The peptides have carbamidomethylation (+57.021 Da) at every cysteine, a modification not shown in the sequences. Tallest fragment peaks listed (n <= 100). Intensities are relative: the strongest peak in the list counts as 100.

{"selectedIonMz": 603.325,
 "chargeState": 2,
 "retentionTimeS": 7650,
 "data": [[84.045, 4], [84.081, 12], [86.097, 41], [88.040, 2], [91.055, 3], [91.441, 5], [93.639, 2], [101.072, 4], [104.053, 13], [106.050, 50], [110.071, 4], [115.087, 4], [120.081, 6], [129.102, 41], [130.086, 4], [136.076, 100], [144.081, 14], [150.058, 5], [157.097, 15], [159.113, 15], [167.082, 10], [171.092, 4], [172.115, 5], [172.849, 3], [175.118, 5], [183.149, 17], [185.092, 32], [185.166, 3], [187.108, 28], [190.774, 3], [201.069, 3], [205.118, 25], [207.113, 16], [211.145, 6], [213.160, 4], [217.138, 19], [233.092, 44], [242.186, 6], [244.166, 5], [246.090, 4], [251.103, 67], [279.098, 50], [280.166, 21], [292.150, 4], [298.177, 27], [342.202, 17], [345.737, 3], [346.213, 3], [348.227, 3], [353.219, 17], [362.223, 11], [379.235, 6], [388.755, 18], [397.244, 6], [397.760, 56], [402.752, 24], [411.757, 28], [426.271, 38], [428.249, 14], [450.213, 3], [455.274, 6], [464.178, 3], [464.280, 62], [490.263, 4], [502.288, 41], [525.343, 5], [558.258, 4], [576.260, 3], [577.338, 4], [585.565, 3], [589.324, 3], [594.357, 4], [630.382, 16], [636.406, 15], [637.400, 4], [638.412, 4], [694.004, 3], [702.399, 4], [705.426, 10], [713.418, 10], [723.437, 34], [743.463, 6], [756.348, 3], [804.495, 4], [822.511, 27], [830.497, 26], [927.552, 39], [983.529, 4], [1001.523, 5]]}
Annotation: 106.050 [y1 +S] | 205.118 [y2 +V] | 292.150 [y3 +S] | 502.288 [y5 +PL] | 630.382 [y6 +K] | 743.463 [y7 +L] | 830.497 [y8 +S] | 927.552 [y9 +P] | 464.280 [y9(2+)] | 279.098 [b2 +YD] | 576.260 [b5 +PSL] | 1001.523 [b9] | 88.040 [y1-18] | 187.108 [y2-18] | 455.274 [y9-18(2+)] | 558.258 [b5-18] | 983.529 [b9-18] | 251.103 [a2] | 157.097 [int. PS-28] | 167.082 [int. PS-18] | 183.149 [int. PL-28] | 185.092 [int. PS] | 211.145 [int. PL] | 242.186 [int. LK] | 280.166 [int. PSL-18] | 298.177 [int. PSL] | 397.244 [int. PLSV] | 426.271 [int. PSLK] | 636.406 [int. PSLKPL] | 84.081 [imm(K-17)] | 86.097 [imm(L/I)] | 136.076 [imm(Y)]
Best hit: YDPSLKPLSVS - 0.99
Explained intensity: 58%
Species: Homo sapiens
Order not shown by the fragments: Y1-D2, P7-L8

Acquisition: This sample is of Homo sapiens origin. Experimental condition: material: peripheral blood mononuclear cell nuclear extract; treatment: none (nuclear proteome); extract: nuclear extract, FASP digest; method: label-free, UPS2 spike-in. Fragmentation: HCD.